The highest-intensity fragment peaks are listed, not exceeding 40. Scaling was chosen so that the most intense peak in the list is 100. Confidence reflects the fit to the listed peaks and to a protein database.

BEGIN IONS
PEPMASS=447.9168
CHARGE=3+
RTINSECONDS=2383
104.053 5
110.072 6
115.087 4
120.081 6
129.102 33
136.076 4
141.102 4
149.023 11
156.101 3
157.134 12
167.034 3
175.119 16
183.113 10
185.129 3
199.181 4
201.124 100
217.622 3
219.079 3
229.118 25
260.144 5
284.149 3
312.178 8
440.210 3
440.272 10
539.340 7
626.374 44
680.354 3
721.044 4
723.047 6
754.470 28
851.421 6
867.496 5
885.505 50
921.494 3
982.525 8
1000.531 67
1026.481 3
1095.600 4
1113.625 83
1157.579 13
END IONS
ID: DLIDMKSVKHR (prob. 99%)
PTMs: none; Elemental formula: C57H100N18O17S; Monoisotopic mass: 1340.7235 Da; Precursor mass error: +3.8 ppm; Matched intensity: 76%; Protein: Nesprin-2 (SYNE2, Q8WXH0); Species: Homo sapiens
Annotated peaks: y1 175.119, y2 312.178, y3 440.272, y4 539.340, y5 626.374, y6 754.470, y7 885.505, y8 1000.531, y9 1113.625, b2 229.118, y7-18 867.496, y8-18 982.525, y9-18 1095.600, a2 201.124, MK internal 260.144, immonium M 104.053, immonium H 110.072

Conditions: The sample material stems from Homo sapiens. Experimental condition: extract: MHC class I immunoprecipitated peptides. No protease was added before measurement. The instrument in this experiment was orbitrap.